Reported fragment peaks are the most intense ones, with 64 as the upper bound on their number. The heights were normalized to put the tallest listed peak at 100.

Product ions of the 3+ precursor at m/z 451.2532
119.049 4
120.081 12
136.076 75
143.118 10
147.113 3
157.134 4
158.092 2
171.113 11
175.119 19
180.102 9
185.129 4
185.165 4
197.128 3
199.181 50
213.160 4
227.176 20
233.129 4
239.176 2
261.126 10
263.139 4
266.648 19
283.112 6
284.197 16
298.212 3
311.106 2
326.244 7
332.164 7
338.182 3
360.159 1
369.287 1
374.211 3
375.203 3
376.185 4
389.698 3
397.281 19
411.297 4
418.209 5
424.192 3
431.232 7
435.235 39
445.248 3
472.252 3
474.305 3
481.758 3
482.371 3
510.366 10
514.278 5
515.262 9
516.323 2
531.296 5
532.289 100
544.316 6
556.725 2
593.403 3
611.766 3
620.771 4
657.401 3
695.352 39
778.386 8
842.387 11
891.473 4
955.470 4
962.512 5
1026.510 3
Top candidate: LIVALM(+15.99)YPPYR
Confidence in the match: near certain, 99%
Monoisotopic mass: 1350.7370 Da; Matched intensity: 86%; Cleavages seen: 9 of 10; Precursor neutral mass: 1350.738 Da; Order not fixed by the main ion series: none
Peak labels: imm. Y = 136.076, VA-CO internal = 143.118, AL-CO internal = 157.134, y_1-NH3 = 158.092, VA internal = 171.113, y_1 = 175.119, AL internal = 185.129, IV-CO internal = 185.165, a_2 = 199.181, IV internal = 213.160, b_2 = 227.176, LM(+15.99) internal = 261.126, y_4^2 = 266.648, M(+15.99)Y-CO internal = 283.112, IVA internal = 284.197, M(+15.99)Y internal = 311.106, b_3 = 326.244, ALM(+15.99) internal = 332.164, y_2 = 338.182, a_4 = 369.287, b_4 = 397.281, y_3-NH3 = 418.209, LM(+15.99)Y internal = 424.192, VALM(+15.99) internal = 431.232, y_3 = 435.235, prec-H2O^3 = 445.248, a_5 = 482.371, b_5 = 510.366, y_4-H2O = 514.278, y_4-NH3 = 515.262, y_4 = 532.289, b_6-CH4SO = 593.403, b_6 = 657.401, y_5 = 695.352, y_6-CH4SO = 778.386, y_6 = 842.387, y_7-CH4SO = 891.473, y_7 = 955.470, y_8-CH4SO = 962.512, y_8 = 1026.510

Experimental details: This one is from Homo sapiens. Sample conditions: material: saliva; clinical group: healthy; fraction: 3. Proteins were digested with trypsin. Peptide fragmentation: HCD.